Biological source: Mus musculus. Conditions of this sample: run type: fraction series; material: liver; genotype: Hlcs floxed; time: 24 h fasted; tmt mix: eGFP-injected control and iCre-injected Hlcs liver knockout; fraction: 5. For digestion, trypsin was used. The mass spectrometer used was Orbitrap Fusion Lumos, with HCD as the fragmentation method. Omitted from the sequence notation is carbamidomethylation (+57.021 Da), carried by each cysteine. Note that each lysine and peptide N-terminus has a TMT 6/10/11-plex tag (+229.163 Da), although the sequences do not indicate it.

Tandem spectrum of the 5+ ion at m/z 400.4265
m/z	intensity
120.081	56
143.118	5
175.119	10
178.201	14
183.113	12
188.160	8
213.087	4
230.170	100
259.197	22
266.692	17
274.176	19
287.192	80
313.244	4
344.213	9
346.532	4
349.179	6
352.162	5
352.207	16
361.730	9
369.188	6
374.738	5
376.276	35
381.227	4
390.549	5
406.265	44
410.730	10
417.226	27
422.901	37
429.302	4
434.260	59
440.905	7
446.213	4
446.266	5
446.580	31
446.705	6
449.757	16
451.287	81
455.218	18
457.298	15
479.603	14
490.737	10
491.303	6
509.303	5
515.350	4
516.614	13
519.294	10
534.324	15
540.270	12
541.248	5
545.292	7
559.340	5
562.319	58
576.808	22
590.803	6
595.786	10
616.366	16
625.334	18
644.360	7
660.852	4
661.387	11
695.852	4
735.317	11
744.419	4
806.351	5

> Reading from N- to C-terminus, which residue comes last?
Lysine, K.

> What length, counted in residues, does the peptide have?
The peptide is 13 residues long.

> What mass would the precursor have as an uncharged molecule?
The m/z less the proton mass (1.00728), all multiplied by 5, is 1997.096 Da.

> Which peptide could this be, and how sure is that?
GFQVAPDRHNDRK
Confidence: 0.99
Also possible: n/a

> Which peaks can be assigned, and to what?
imm. F (120.081), internal PD (213.087), tag ion (230.170), a1 (259.197), y2 2+ (266.692), b1 (287.192), y6 3+ (352.207), internal PDR (369.188), y1 (376.276), y4 2+ (381.227), y7 3+ (390.549), a2 (406.265), y8 3+ (422.901), b2 (434.260), y9 3+ (446.580), y5 2+ (449.757), y10 3+ (479.603), y2-NH3 (515.350), y6-NH3 2+ (519.294), a3 (534.324), b3-NH3 (545.292), b3 (562.319), y7-NH3 2+ (576.808), y8-NH3 2+ (625.334), b4-NH3 (644.360), y9-NH3 2+ (660.852), b4 (661.387), internal PDRHND (735.317), y4-NH3 (744.419)

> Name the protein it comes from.
Cytoplasmic aconitate hydratase (Aco1, P28271), residues 401 to 413.

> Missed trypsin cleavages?
2 (after R8 and R12).

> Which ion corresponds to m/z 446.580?
m/z: 446.580 | Ion: y9 3+ | Description: the last 9 residues (APDRHNDRK), charge 3+

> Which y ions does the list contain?
y1, y2, y4, y5, y6, y7, y8, y9 and y10.